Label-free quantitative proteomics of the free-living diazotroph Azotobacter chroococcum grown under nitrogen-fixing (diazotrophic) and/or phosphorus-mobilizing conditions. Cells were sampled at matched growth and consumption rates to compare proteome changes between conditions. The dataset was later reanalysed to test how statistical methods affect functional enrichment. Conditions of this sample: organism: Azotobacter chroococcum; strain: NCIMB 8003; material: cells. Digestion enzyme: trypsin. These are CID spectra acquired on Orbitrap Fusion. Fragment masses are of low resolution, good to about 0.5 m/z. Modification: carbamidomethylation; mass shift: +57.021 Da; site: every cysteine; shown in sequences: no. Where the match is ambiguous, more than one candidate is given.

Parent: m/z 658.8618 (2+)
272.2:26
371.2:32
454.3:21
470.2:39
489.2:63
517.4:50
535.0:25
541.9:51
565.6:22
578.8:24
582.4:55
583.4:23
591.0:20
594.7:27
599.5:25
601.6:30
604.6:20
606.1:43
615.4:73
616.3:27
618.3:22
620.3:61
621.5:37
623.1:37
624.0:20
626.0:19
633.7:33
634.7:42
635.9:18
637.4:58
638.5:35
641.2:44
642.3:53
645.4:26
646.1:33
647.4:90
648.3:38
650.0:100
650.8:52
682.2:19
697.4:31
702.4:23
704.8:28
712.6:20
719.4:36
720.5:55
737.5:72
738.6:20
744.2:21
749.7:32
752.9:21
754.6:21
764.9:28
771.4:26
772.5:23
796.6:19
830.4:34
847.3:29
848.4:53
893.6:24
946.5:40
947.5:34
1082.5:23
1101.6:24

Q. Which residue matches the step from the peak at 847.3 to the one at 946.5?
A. A gap of 99.2 fits valine (V), residue mass 99.1.

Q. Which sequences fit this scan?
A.
- TGLVVQVMDQAR, 0.99

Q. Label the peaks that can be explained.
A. parent-H2O++ at 650.0; y(4)+ at 489.2; y(5)+ at 620.3; y(8)+ at 946.5; b(5)+ at 470.2; y(6)+ at 719.4; b(4)+ at 371.2; b(7)+ at 697.4; y(7)+ at 847.3; b(3)+ at 272.2; y(11)-H2O++ at 599.5